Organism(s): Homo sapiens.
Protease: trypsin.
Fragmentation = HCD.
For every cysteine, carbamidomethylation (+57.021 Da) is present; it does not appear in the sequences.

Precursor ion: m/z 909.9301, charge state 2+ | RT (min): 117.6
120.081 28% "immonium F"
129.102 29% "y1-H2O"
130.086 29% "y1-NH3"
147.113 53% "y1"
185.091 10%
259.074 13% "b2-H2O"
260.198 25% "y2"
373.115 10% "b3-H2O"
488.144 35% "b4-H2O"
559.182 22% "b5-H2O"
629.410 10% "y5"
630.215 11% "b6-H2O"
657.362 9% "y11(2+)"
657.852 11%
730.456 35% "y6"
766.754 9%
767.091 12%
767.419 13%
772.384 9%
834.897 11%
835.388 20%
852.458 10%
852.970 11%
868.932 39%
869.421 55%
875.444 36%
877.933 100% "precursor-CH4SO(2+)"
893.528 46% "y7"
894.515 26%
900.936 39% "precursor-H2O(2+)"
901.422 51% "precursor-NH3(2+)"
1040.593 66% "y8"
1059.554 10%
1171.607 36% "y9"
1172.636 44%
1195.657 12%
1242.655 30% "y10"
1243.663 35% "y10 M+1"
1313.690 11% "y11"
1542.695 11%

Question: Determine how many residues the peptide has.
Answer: Residue count: 15.

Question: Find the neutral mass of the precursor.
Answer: Multiplying (m/z − 1.00728) by 2 gives a neutral mass of 1817.846 Da.

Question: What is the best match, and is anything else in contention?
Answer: EM[Oxidation]NDAAMFYTNRVLK - 99%

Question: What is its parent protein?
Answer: Adenylyl cyclase-associated protein 1 (CAP1, Q01518), residues 156 to 170.

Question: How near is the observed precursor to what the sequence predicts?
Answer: Calculation gives m/z 909.9293, hence an error of +0.9 ppm.